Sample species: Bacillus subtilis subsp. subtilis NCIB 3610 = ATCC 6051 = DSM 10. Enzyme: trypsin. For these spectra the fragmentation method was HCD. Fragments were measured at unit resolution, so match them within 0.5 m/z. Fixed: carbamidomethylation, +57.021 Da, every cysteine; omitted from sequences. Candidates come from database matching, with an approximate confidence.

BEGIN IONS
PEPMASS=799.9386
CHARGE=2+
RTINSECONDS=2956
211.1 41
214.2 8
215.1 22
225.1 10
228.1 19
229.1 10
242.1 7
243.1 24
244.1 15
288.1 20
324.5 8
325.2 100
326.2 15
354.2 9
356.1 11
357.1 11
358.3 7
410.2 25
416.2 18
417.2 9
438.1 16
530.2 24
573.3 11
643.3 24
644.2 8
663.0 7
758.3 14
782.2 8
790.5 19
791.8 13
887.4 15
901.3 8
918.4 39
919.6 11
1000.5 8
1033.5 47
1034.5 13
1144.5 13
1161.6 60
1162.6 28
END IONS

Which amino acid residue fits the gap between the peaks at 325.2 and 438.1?
Taking the difference yields 112.9, in agreement with leucine or isoleucine (L/I), residue mass 113.1.

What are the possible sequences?
PINIQDQFLNQIR, probability 0.99

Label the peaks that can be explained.
b2	211.1
y2	288.1
b3	325.2
a4	410.2
y3	416.2
b4	438.1
y4	530.2
y5	643.3
y5 M+1	644.2
y6	790.5
y7-17	901.3
y7	918.4
y7 M+1	919.6
y8	1033.5
y8 M+1	1034.5
y9-17	1144.5
y9	1161.6
y9 M+1	1162.6

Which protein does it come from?
RNA-binding protein Hfq (hfq, O31796), residues 3 to 15.